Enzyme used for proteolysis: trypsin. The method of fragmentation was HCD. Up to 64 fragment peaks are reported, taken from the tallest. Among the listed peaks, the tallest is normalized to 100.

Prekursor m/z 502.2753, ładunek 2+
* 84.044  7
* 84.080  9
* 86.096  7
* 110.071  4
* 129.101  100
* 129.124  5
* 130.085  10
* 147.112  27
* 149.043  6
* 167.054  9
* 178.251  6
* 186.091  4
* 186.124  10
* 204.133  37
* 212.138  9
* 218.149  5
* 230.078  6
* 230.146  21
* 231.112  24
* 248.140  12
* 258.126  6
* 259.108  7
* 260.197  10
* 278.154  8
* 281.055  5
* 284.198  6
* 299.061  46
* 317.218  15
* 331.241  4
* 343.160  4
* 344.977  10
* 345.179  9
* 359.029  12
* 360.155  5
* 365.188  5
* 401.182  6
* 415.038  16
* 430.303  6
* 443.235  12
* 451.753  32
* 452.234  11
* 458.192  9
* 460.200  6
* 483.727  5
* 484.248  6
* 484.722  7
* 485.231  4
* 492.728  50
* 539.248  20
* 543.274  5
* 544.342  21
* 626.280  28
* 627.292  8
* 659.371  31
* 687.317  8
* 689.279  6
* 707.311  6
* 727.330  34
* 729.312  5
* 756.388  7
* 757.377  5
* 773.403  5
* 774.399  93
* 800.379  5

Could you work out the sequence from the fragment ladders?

Precursor m/z 502.2753, charge 2+, neutral mass 1002.536 Da.

The y series is read from the C-terminus and starts from water plus a proton (19.018):
y1 147.112: +128.094 = K
y2 204.133: +57.021 = G
y3 317.218: +113.085 = L/I
y4 430.303: +113.085 = L/I
y5 544.342: +114.039 = N
y6 659.371: +115.029 = a gap consistent with D
y7 774.399: +115.028 = D
Last y ion to whole peptide (MH+): 229.14 = possibly K + T (order not shown)

The b series is read from the N-terminus and starts from a proton (1.007):
b2 230.146: +229.139 = possibly K + T (order not shown)
b3 345.179: +115.033 = D
b4 460.200: +115.021 = a gap consistent with D

That gives [229.139 Da]D[115.021 Da]NLLGK; these steps do not settle the rest. Each L may be isoleucine.

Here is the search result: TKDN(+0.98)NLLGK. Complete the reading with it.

The gap of 229.139 is TK, calculated 229.143.
The gap of 115.021 is N(+0.98), calculated 115.027.
The peptide's calculated mass is 1002.535 Da.

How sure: 0.95
Marked peaks:
129.101: y1-H2O
774.399: y7
204.133: y2
451.753: y8^2+
659.371: y6
147.112: y1
230.146: b2
544.342: y5
317.218: y3
443.235: y8-NH3^2+
186.124: y2-H2O
130.085: y1-NH3
84.080: immonium K-NH3
345.179: b3
212.138: b2-H2O
86.096: immonium L/I
756.388: y7-H2O
430.303: y4
460.200: b4
284.198: int LLG
757.377: y7-NH3
343.160: int N(+0.98)NL